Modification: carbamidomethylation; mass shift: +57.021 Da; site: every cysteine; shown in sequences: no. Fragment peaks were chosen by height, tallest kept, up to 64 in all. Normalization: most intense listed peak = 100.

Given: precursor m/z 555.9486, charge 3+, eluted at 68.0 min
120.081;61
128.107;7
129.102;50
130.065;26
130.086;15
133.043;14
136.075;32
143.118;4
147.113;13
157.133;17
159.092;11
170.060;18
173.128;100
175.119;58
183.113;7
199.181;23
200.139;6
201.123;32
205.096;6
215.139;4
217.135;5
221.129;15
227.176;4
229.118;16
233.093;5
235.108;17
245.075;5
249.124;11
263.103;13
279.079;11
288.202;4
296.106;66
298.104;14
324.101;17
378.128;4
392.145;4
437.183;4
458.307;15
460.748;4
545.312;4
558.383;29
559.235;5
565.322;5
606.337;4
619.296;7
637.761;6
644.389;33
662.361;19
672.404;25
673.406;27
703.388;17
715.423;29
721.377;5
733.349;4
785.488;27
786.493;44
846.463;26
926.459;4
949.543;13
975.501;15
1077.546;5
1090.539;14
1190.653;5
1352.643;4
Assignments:
ion	m/z
y1	175.119
y6	644.389
y7	715.423
y8	846.463
y9	975.501
y10	1090.539
y11++	619.296
y12	1352.643
y13++	733.349
b2	201.123
b2-H2O	183.113
a2	173.128
internal-DFD	378.128
internal-FDE	392.145
imm(F)	120.081
Proposed peptide: SIIDFDEMAGGLNKR
Est. probability: 0.99
Modified residues: none
Calculated mass: 1664.8192 Da
Share of listed intensity explained: 36%
Bonds covered: 9 of 14
Protein match: Signal recognition particle 54 kDa protein (DPMN_087353, A0A9D4QW16)
Species: Dreissena polymorpha
Neutral mass: 1664.824 Da
Order taken from the database: S1-I2, G10-K14
Further peaks fit a co-eluting peptide: CYLDVGLIR/2 at m/z 554.79, with y2 288.202, b2 324.101, b3 437.183, y4 458.307, y6 672.404, y7 785.488

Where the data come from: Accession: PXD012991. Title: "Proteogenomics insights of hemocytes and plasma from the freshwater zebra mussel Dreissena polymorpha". Sample from Dreissena polymorpha. Proteolysis: trypsin. Instrument used: Q Exactive.